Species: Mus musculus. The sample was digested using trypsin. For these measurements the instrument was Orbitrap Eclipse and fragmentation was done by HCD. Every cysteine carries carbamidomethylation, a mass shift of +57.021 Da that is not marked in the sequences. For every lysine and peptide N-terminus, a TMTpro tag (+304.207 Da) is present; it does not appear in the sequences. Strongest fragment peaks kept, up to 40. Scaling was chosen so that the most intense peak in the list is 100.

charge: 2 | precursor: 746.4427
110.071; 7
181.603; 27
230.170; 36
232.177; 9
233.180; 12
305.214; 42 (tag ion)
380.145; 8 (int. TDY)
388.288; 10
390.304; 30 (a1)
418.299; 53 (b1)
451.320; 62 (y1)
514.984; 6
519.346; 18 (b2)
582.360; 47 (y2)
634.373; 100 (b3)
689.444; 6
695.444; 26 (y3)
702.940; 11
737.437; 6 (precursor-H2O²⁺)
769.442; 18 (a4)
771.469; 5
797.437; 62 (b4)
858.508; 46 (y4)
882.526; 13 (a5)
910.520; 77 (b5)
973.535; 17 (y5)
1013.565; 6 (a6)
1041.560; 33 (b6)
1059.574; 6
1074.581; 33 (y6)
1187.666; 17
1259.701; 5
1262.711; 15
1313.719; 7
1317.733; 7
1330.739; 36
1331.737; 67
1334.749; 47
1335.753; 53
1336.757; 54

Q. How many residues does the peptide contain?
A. 7 residues in total.

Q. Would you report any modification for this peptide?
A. No reportable modification.

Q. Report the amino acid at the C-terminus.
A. K = lysine.

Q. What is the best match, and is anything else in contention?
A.
1. LTDYLMK (99%)

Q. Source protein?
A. Actin, cytoplasmic 2 (Actg1, P63260), residues 185 to 191 (shared; other genes: 7).

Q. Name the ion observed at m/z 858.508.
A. m/z 858.508 represents y4, namely the last 4 residues (YLMK), charge 1+.